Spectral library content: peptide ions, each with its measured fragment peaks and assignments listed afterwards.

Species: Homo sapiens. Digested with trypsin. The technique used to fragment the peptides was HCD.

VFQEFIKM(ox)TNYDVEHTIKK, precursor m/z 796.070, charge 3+
101.071 31 Q immonium
110.071 12 H immonium
117.387 7
120.081 100 F immonium
123.465 10
129.102 81 y1-H2O
130.086 18 y1-NH3
136.075 37 Y immonium
145.049 12
147.112 17 y1
149.733 7
166.287 8
173.128 8
183.149 10
187.144 9
219.149 96 a2
247.144 41 b2
258.108 11 internal QE
275.207 13 y2
276.133 14 internal FQ
285.399 8
304.539 7
375.202 15 b3
405.174 11 internal FQE
447.842 7
493.841 15
493.915 39
494.070 9
504.252 9
506.323 10
545.386 8
599.251 8
626.394 9 y5
708.353 42
714.357 42
755.433 9 y6
757.383 8
763.043 33
763.722 12
774.732 17
790.053 15
790.388 34 precursor-NH3+++
811.909 13 y13++
909.980 11
919.440 15
924.945 11
935.440 11
941.986 17 y15++
942.471 12
963.519 10
969.538 26 y8
997.486 12
997.996 32 y16-NH3++
999.964 11 b16++
1004.479 9
1006.507 65 y16++
1062.020 39 y17-NH3++
1070.527 32 y17++
1103.500 11
1110.539 11
1121.050 14
1132.595 12 y9
1144.543 11
1581.094 10
Estimated confidence: 90%

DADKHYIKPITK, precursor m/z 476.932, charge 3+
110.072 52 H immonium
120.081 4
129.102 100 y1-H2O
130.086 24 y1-NH3
136.076 28 Y immonium
141.066 6
147.113 31 y1
159.076 38 a2
173.128 4
175.119 7
183.149 13 internal PI-CO
187.071 14 b2
201.124 5
202.108 5
204.135 5
211.143 8 internal PI
226.119 6
229.652 8 y4++
230.150 8 y2-H2O
231.123 11
234.145 15
239.094 5
244.128 4 internal DK
247.130 7
248.160 26 y2
249.160 6
258.098 21
261.155 9
262.150 4
275.125 22 b5-H2O++
295.102 3
301.129 4 internal HY
312.191 7 internal PIT
339.239 5 internal IKP
351.662 4
363.179 5
365.658 3 b6++
408.203 4
431.240 6
431.772 5 y7++
434.217 4
438.590 9 y11+++
440.287 7 y4-H2O
458.298 31 y4
471.261 9 precursor-NH3+++
500.304 15 y8++
542.304 4
549.241 19 b5-H2O
567.252 6 b5
569.316 3
577.829 47
586.392 14 y5
591.318 4 b10++
621.861 11 y10++
641.840 4 b11++
646.360 5
699.476 10 y6
701.377 4
725.377 4
730.316 11 b6
843.399 11 b7
862.536 7 y7
894.505 7
1008.545 5
Estimated confidence: 99%